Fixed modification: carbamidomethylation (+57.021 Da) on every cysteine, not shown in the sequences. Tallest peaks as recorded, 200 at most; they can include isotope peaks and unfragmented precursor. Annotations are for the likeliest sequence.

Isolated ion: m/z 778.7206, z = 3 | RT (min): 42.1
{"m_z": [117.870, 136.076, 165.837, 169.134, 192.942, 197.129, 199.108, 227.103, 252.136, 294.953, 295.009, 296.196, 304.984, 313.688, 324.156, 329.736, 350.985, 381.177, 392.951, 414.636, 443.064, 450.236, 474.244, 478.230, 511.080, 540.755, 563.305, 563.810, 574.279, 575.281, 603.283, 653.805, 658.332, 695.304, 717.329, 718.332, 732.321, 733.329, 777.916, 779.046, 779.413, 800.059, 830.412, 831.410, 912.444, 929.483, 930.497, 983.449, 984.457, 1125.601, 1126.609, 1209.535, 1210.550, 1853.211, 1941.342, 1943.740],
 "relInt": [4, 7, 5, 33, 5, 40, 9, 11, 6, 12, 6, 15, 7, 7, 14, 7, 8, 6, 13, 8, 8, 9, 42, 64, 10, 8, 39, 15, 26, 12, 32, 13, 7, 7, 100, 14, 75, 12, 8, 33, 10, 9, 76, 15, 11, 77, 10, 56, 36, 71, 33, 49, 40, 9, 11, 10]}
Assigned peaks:
474.244	y4
603.283	y5 +E
717.329	y6 +N
830.412	y7 +L
929.483	y8 +V
1125.601	y10 +PV
563.305	y10^2
732.321	b7
983.449	b10 +PPG
1209.535	b12 +PE
169.134	internal PV-28
197.129	internal PV
199.108	internal PE-28
227.103	internal PE
252.136	internal PPG
296.196	internal PVV
324.156	internal PEP
381.177	internal ADPP
478.230	internal PPGPE
575.281	internal PPGPEP
136.076	imm(Y)
563.810	y10^2 13C
718.332	y6 13C
733.329	b7 13C
831.410	y7 13C
984.457	b10 13C
1126.609	y10 13C
Peptide: LPGDYADPPGPEPVVLNEGNQR [0.90]
Chemical formula: C102H156N28O35; Monoisotopic mass: 2333.1288 Da; Error: +4.8 ppm; Bonds covered: 8 of 21

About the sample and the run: This one is from Homo sapiens. The proteins underwent trypsin digestion. The fragments were produced by HCD.